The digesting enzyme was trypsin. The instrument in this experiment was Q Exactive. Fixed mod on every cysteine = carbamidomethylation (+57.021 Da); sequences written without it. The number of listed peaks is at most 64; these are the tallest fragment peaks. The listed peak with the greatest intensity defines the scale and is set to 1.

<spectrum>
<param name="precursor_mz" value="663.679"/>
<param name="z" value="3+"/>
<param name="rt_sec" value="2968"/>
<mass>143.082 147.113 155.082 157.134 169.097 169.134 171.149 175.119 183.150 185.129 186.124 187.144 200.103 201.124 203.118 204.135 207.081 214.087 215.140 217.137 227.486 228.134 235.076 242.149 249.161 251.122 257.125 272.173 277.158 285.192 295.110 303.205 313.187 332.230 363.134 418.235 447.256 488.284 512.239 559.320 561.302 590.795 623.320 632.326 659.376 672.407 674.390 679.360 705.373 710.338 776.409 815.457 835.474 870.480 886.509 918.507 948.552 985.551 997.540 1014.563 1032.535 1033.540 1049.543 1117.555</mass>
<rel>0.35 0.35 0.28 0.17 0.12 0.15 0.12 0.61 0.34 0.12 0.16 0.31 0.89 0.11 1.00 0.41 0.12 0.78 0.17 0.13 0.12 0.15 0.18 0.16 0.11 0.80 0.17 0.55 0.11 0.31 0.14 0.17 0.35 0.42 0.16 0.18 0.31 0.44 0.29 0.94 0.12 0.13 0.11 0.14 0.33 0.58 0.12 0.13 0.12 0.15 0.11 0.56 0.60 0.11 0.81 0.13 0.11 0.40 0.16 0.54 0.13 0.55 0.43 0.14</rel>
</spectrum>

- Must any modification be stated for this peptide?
  The answer is yes: oxidation on M1.

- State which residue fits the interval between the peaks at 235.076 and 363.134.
  With a residue mass of 128.059, glutamine (Q) matches the gap of 128.058.

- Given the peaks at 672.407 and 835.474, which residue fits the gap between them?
  The residue matching the gap of 163.067 is tyrosine (Y), residue mass 163.063.

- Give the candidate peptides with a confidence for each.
  M[+15.9949]SQAVVHNGTIYLAGQVGK (prob. 99%)

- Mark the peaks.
  147.11 = y1 | 186.12 = y2-H2O | 204.14 = y2 | 207.08 = a2 | 235.08 = b2 | 242.15 = int. LAG | 257.13 = int. AGQ | 285.19 = y3-H2O | 303.21 = y3 | 363.13 = b3 | 418.24 = y8++ | 488.28 = y5 | 512.24 = b10-H2O++ | 559.32 = y6 | 672.41 = y7 | 679.36 = y13++ | 705.37 = b7-CH4SO | 835.47 = y8 | 948.55 = y9

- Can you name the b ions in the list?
  b2 and b3.